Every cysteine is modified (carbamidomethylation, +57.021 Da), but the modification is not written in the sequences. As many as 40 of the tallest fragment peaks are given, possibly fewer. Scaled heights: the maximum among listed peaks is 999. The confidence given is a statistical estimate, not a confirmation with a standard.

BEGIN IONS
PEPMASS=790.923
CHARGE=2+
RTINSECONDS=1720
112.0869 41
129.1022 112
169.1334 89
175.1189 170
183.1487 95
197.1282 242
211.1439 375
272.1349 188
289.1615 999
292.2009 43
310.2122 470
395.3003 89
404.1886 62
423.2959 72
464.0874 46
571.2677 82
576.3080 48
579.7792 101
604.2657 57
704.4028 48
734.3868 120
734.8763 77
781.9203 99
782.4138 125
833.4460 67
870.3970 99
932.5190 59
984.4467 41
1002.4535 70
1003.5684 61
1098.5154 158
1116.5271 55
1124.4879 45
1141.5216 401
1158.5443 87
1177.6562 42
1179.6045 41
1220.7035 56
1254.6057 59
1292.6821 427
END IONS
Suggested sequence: LPVIPATREAEDNR
Est. probability: 0.99
Modifications: none
Molecular formula: C67H113N21O23
Calculated mass: 1579.8318 Da
Intensity explained: 81%
Ions assigned: 112.09 imm(R-NH3), 169.13 int. PV-CO, 175.12 y1, 183.15 a2, 197.13 int. PV, 211.14 b2, 272.13 y2-NH3, 289.16 y2, 292.20 b3-H2O, 310.21 b3, 395.30 a4, 404.19 y3, 423.30 b4, 571.27 y10-NH3++, 579.78 y10++, 604.27 y5, 734.39 y13++, 781.92 prec-H2O++, 782.41 prec-NH3++, 1141.52 y10-NH3, 1158.54 y10, 1177.66 b11, 1254.61 y11-NH3, 1292.68 b12

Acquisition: The sample: run type: standard. Method used for fragmentation: HCD. The peptides are synthetic standards.